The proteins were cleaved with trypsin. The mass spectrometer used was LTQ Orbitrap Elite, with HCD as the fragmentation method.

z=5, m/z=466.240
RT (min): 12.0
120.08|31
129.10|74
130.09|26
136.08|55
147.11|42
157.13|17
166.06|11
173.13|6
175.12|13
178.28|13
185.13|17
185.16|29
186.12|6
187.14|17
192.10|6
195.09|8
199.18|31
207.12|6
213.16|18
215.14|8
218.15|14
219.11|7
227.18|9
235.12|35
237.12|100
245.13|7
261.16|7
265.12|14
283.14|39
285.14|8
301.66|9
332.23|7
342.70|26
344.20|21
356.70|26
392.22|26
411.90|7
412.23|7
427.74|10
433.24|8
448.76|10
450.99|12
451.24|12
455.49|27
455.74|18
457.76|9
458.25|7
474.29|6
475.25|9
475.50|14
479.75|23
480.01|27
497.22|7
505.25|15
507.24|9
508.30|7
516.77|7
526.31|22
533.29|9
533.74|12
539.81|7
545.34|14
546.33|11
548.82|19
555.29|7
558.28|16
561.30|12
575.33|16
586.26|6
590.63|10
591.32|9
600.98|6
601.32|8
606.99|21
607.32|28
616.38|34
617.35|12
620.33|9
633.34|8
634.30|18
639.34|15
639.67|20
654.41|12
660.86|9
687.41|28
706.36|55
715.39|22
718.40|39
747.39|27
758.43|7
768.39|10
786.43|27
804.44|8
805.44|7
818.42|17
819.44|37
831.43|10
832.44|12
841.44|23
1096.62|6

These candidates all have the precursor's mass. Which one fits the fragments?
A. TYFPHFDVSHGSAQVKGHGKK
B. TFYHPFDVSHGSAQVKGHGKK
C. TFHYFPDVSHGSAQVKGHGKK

The peptide is TYFPHFDVSHGSAQVKGHGKK (A). Match counts for b and y ions: 14 for A, 12 for B and 9 for C.

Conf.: near certain
Fragment assignments:
a2	237.12
y1-H2O	129.10
Imm-Y	136.08
y1	147.11
Imm-F	120.08
y17^3 13C	607.32
y1-NH3	130.09
y16^2	841.44
y5	526.31
y17^3	606.99
y18^3 13C	639.67
y11^2	548.82
y18^3	639.34
b2	265.12
y6	654.41
y16-H2O^2	832.44
y16^3	561.30
y12^2	617.35
y13^2	660.86
y12^3 13C	412.23
y12^3	411.90
y3	332.23
internal PHFD	497.22
y11-H2O^2	539.81
y11	1096.62
Apparently also in the isolation window: VRFATHAAALSVR [z=3] - y1 175.12, y5 545.34, b5 575.33, y6 616.38, y7 687.41